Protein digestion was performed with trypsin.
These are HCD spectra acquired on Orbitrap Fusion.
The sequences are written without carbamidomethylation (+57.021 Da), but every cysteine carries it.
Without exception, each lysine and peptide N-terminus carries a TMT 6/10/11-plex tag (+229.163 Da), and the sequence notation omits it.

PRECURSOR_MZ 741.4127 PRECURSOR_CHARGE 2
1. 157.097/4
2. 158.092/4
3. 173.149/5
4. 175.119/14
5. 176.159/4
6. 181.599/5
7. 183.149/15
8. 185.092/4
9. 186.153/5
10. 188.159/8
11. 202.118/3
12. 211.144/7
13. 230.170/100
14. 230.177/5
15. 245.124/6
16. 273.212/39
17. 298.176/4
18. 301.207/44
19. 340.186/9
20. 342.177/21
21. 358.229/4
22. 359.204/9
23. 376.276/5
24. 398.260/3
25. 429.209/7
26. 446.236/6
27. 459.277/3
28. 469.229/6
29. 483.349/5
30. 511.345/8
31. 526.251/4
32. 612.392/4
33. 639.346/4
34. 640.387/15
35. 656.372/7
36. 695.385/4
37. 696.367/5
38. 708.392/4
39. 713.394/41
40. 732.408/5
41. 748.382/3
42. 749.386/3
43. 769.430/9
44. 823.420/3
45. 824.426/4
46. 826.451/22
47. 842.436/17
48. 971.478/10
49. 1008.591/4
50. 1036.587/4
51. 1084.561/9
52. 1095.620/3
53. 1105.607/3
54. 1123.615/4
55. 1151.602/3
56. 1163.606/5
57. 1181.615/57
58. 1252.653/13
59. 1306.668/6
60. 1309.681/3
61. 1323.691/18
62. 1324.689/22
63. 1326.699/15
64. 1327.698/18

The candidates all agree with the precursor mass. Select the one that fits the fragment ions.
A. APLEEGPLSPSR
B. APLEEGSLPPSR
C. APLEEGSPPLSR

Option A, APLEEGPLSPSR. Ion matches (b and y): 17 for A, 15 for B and 13 for C.

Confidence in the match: 99%
Fragment annotation: 175.119 -> y1 | 359.204 -> y3 | 446.236 -> y4 | 656.372 -> y6 | 713.394 -> y7 | 842.436 -> y8 | 971.478 -> y9 | 1084.561 -> y10 | 1181.615 -> y11 | 301.207 -> b1 | 398.260 -> b2 | 511.345 -> b3 | 640.387 -> b4 | 769.430 -> b5 | 826.451 -> b6 | 1036.587 -> b8 | 1123.615 -> b9 | 158.092 -> y1-NH3 | 245.124 -> y2-NH3 | 342.177 -> y3-NH3 | 429.209 -> y4-NH3 | 639.346 -> y6-NH3 | 695.385 -> y7-H2O | 696.367 -> y7-NH3 | 824.426 -> y8-H2O | 1163.606 -> y11-H2O | 1105.607 -> b9-H2O | 273.212 -> a1 | 483.349 -> a3 | 612.392 -> a4 | 1008.591 -> a8 | 1095.620 -> a9 | 732.408 -> precursor-H2O^2+ | 157.097 -> internal-SP-CO | 183.149 -> internal-PL-CO | 185.092 -> internal-SP | 211.144 -> internal-PL | 298.176 -> internal-PLS | 340.186 -> internal-PLE | 469.229 -> internal-PLEE | 526.251 -> internal-PLEEG | 230.170 -> tag ion